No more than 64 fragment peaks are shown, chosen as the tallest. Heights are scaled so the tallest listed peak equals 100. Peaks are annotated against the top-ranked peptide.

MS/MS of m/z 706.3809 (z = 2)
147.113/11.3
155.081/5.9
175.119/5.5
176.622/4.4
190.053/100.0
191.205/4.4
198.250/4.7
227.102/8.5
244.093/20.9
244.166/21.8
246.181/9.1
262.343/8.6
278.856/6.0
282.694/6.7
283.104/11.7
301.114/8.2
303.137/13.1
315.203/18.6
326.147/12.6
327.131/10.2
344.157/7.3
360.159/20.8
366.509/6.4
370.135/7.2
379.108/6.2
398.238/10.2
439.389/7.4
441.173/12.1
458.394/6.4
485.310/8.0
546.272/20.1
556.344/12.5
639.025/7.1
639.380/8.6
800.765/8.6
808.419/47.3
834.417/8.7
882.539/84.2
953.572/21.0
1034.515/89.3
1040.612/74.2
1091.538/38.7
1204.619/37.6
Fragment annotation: y1 = 147.113; b3 = 244.093; y2 = 244.166; b4-H2O = 283.104; b4 = 301.114; y3 = 315.203; b6-H2O = 441.173; y5 = 485.310; y6 = 556.344; y10 = 882.539; y11 = 953.572; y12 = 1040.612
Call: AGDGASAGGLVAAVAPK
Conf.: near certain, 99%
Competing matches: n/a
Modified residues: none
Elemental formula: C60H102N18O21
Monoisotopic mass: 1410.7467 Da
Precursor error: +0.4 ppm
Backbone bonds with an ion: 10 of 16
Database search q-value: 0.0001
Residues the ladder does not order: A1-D3, G8-V11, A13-V14

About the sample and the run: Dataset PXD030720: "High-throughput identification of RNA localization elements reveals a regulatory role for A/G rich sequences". Species of origin: Mus musculus. Desthiobiotinylated in vitro transcribed RNA probes on streptavidin beads incubated with differentiated CAD or N2a cell lysate; eluates TCA-precipitated, microwave-assisted trypsin digestion; nanoAcquity UPLC with Q Exactive, HCD; MaxQuant label-free. The peptides result from digestion with trypsin. The spectra were recorded on Q Exactive HF. Where isotope peaks gave a fragment's charge, it was converted to its singly charged m/z.